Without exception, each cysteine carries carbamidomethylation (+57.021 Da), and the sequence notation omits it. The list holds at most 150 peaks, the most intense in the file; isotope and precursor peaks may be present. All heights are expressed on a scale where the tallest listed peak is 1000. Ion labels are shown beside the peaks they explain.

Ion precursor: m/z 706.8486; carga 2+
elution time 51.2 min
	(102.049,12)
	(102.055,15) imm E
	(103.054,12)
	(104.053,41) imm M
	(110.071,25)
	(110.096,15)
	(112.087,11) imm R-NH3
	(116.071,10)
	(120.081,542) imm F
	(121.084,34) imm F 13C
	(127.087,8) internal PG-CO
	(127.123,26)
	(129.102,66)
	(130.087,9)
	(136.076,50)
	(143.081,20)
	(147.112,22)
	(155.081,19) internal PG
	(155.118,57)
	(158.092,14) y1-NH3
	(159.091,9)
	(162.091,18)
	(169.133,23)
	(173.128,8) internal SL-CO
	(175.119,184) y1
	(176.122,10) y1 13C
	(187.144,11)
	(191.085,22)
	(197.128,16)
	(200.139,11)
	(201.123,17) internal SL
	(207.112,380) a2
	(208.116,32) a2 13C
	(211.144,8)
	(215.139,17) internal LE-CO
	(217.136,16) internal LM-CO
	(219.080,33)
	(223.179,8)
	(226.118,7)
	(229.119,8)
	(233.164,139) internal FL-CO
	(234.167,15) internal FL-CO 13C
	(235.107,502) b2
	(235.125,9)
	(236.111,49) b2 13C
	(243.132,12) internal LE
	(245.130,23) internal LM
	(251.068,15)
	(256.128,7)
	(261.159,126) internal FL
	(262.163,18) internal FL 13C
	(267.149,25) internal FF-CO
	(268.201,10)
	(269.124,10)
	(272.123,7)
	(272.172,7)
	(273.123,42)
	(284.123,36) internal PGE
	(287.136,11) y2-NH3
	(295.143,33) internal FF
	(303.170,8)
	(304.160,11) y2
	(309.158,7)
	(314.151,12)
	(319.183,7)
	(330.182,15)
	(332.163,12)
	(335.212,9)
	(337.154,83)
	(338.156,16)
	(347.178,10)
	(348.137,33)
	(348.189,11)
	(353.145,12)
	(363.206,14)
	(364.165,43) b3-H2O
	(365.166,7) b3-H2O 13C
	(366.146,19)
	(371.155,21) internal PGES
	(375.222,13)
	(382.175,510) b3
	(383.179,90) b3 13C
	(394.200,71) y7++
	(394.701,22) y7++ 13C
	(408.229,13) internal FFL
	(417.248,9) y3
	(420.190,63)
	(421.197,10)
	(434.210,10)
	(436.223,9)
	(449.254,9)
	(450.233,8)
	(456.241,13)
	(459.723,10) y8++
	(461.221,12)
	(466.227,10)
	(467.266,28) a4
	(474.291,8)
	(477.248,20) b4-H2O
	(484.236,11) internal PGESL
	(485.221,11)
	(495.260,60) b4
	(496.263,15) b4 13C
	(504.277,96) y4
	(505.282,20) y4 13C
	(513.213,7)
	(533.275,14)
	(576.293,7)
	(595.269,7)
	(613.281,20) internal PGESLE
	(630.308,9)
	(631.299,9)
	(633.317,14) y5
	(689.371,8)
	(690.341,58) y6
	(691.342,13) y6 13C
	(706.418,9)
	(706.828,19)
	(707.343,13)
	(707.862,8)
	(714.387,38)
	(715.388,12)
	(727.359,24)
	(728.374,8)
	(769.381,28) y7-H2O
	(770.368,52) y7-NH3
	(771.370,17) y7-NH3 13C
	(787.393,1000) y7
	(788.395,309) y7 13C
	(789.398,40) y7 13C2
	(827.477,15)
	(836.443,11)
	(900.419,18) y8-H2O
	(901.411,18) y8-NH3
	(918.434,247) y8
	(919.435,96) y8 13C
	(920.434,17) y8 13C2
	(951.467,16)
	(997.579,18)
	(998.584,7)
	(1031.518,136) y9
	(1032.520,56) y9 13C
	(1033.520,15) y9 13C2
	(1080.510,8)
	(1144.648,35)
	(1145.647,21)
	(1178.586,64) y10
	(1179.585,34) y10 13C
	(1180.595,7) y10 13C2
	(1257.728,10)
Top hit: SFFLMPGESLER (firm, 99%)
PTMs: none
Monoisotopic mass: 1411.6806 Da
Mass error: +1.5 ppm
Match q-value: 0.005
Precursor neutral mass: 1411.683 Da
Residues whose order the peaks leave open: S1-F2

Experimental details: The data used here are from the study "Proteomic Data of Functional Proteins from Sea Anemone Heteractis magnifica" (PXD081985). Sample details: organism: Heteractis magnifica; material: tentacle tissue. enzyme=trypsin. Fragmentation by HCD; spectra measured on Q Exactive.